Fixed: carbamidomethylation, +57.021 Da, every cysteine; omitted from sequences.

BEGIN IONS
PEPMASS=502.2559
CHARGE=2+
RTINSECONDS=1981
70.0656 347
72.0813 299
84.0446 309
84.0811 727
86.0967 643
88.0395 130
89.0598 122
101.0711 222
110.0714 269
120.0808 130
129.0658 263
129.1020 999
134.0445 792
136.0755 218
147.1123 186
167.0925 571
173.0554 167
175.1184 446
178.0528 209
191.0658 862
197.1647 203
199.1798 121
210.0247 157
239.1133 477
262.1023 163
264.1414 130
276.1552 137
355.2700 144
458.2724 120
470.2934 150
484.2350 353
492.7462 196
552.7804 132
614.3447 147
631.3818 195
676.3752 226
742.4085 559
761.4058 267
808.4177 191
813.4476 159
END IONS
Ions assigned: Imm-Q-NH3 at 84.0446; Imm-K-NH3 at 84.0811; Imm-L/I at 86.0967; Imm-D at 88.0395; Imm-Q at 101.0711; y1 at 134.0445; y2-H2O at 173.0554; y2 at 191.0658; y3 at 262.1023; b3 at 355.2700; b4 at 470.2934; b6 at 614.3447; b7 at 742.4085; b8 at 813.4476
Peptide candidates:
1. KLLDSGQAGD (very high, 99%)
PTMs: none; Error: -0.9 ppm; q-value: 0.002; Source protein: Elongation factor Tu (tuf, A0A9R0NR97); Position in protein: 267-276; Observed mass: 1002.497 Da

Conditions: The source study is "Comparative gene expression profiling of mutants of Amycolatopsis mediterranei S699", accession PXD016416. Species: Amycolatopsis mediterranei S699. Conditions of this sample: material: cells. The proteins were cleaved with trypsin. The data come from Q Exactive.